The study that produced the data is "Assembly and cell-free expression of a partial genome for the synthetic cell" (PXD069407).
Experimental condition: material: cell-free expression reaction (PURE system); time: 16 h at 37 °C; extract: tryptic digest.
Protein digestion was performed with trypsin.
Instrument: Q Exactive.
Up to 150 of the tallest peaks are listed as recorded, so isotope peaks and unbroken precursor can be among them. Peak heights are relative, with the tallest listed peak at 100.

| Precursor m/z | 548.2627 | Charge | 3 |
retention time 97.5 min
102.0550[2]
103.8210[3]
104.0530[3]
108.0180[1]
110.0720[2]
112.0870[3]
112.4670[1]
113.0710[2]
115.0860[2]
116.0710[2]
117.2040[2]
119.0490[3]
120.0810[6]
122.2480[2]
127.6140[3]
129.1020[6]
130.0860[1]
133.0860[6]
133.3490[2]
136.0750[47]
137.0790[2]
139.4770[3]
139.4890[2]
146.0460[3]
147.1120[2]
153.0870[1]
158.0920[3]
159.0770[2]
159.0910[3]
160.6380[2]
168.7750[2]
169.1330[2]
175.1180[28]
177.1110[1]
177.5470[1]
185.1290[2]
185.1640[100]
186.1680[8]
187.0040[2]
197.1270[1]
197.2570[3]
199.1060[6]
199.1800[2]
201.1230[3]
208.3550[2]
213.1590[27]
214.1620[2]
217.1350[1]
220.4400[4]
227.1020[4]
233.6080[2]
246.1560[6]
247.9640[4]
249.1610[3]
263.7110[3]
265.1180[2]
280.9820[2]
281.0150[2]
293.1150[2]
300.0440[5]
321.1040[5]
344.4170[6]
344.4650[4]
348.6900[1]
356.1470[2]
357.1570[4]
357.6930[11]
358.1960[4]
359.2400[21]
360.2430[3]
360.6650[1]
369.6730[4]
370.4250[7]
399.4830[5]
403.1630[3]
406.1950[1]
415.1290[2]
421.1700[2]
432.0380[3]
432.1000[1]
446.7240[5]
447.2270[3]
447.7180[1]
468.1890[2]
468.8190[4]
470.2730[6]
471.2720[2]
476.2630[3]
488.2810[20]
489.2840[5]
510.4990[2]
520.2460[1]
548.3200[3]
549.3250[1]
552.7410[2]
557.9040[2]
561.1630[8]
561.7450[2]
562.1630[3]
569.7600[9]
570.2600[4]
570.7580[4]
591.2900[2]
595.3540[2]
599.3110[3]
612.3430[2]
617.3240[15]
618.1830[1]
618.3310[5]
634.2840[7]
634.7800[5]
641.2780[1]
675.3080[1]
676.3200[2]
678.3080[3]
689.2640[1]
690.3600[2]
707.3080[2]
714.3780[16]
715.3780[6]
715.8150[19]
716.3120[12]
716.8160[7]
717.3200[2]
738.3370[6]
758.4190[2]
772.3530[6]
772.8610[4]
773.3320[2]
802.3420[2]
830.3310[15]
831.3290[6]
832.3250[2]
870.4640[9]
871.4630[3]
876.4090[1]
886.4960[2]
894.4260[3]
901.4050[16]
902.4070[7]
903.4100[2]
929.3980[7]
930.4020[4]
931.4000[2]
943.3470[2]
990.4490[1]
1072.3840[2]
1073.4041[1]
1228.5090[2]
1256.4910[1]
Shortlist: {"VLYEMDGVPEELAR, carrying a sodium ion in place of a proton (+21.982 Da) at an undetermined site": "90%"}
Observed mass: 1641.766 Da
Peak assignments: immonium E = 102.0550, immonium M = 104.0530, immonium R-NH3 = 112.0870, immonium Y = 136.0750, immonium Y M+1 = 137.0790, y1-NH3 = 158.0920, internal VP-CO = 169.1330, y1 = 175.1180, internal LA = 185.1290, a2 = 185.1640, a2 M+1 = 186.1680, internal VP = 197.1270, internal PE-CO = 199.1060, b2 = 213.1590, b2 M+1 = 214.1620, internal PE = 227.1020, y2 = 246.1560, y6-H2O++ = 348.6900, internal PEE = 356.1470, y6++ = 357.6930, y6++ M+1 = 358.1960, y3 = 359.2400, y3 M+1 = 360.2430, internal LYE = 406.1950, y4-H2O = 470.2730, y4-H2O M+1 = 471.2720, y4 = 488.2810, y4 M+1 = 489.2840, internal YEMD(+21.98) = 561.1630, internal YEMD(+21.98) M+1 = 562.1630, y10++ = 569.7600, y10++ M+1 = 570.2600, y10++ M+2 = 570.7580, y5-H2O = 599.3110, y5 = 617.3240, y5 M+1 = 618.3310, y11++ = 634.2840, y11++ M+1 = 634.7800, y12-NH3++ = 707.3080, y6 = 714.3780, y6 M+1 = 715.3780, y12++ = 715.8150, y12++ M+1 = 716.3120, y12++ M+2 = 716.8160, y12++ M+3 = 717.3200, y13++ = 772.3530, y13++ M+1 = 772.8610, a7 = 802.3420, b7 = 830.3310, b7 M+1 = 831.3290, b7 M+2 = 832.3250, y8 = 870.4640, y8 M+1 = 871.4630, a8 = 901.4050, a8 M+1 = 902.4070, a8 M+2 = 903.4100, b8 = 929.3980, b8 M+1 = 930.4020, b8 M+2 = 931.4000, y9-NH3 = 990.4490